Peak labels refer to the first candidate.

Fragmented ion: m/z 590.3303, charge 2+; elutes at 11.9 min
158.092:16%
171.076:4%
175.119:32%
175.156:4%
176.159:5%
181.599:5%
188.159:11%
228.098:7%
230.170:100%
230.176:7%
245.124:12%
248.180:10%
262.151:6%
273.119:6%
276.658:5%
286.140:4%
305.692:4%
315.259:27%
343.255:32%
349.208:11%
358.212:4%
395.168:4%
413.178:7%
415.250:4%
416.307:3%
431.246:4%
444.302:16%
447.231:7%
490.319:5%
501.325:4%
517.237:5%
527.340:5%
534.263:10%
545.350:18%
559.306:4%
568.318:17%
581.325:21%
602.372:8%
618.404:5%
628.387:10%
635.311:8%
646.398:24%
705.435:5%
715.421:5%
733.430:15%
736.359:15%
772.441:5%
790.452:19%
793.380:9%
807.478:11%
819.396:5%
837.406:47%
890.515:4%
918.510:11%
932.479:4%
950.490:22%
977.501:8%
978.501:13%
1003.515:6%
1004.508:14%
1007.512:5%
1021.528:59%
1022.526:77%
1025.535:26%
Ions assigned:
y1 +R 175.119
y2 +S 262.151
y4 +GQ 447.231
y5 +S 534.263
y6 +T 635.311
y7 +T 736.359
y8 +T 837.406
b1 +(tmt)-L 343.255
b2 +T 444.302
b3 +T 545.350
b4 +T 646.398
b5 +S 733.430
b6 +G 790.452
b7 +Q 918.510
y1-17 158.092
y2-17 245.124
y5-17 517.237
y8-18 819.396
b3-18 527.340
b4-18 628.387
b5-18 715.421
b6-18 772.441
a1 315.259
a2 416.307
a4 618.404
a5 705.435
a7 890.515
precursor-18(2+) 581.325
int(SGQ) 273.119
whole tag 230.170
Proposed sequence: (tmt)-LTTTSGQSR, firm
Modified residues: a TMT 6/10/11-plex tag on the N-terminus
Calculated monoisotopic mass: 1178.6458 Da
Precursor error: +0.2 ppm
Bond coverage: 8 of 8
Species: Rattus norvegicus

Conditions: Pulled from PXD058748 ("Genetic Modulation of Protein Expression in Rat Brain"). The sample material stems from Rattus norvegicus. The sample: material: whole brain. Cleavage enzyme: trypsin. Mass spectrometer Orbitrap Fusion, fragmentation HCD.